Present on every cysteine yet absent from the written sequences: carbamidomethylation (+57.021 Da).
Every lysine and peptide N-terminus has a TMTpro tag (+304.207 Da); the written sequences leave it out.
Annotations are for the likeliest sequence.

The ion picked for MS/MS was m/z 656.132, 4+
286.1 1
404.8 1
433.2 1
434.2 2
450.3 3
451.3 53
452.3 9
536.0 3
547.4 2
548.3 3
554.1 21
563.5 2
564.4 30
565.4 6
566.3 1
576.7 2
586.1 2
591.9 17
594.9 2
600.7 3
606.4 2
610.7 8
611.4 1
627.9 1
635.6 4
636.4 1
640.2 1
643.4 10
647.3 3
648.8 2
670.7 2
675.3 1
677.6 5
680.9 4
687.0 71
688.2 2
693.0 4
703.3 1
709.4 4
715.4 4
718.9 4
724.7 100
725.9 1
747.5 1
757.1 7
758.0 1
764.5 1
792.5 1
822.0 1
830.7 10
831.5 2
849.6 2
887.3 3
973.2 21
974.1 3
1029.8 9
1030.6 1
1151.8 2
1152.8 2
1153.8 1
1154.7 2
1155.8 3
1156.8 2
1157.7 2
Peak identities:
m/z 451.3: y1
m/z 564.4: y2
m/z 677.6: y3
m/z 536.0: b4++
m/z 693.0: b7++
m/z 757.1: b8++
m/z 830.7: b9++
m/z 887.3: b10++
m/z 973.2: b12++
m/z 1029.8: b13++
m/z 547.4: y2-NH3
m/z 610.7: y8-H2O++ or y8-NH3++
m/z 452.3: y1 iso1
m/z 565.4: y2 iso1
Best candidate: KAYVEANQM[Oxidation]LGDLIK
Conf.: near certain, 99%
Next best: nothing close
Modifications: oxidation on M9
Molecular formula: C99[13C]21H200N22[15N]6O33S
Theoretical neutral mass: 2620.5080 Da
Share of listed intensity explained: 35%
Source protein: Pyruvate carboxylase, mitochondrial (PC, P11498)
Protein positions: 892-906
Measured neutral mass: 2620.499 Da
Order taken from the database: K1-V4, E5-N7, G11-D12

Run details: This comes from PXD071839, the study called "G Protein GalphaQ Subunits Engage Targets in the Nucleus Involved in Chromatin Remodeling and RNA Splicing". The material is from Homo sapiens. Sample details: strain: HEK293A; material: cells; extract: streptavidin pulldown of biotinylated proteins; multiplexed conditions: Galphaq(Q209L)-TurboID, Galphaq(wild type)-TurboID, TurboID-CaaX control. Cleavage enzyme: trypsin. Mass spectrometer: Orbitrap Fusion. Fragmentation method: CID. Fragment m/z values are accurate only to about 0.5.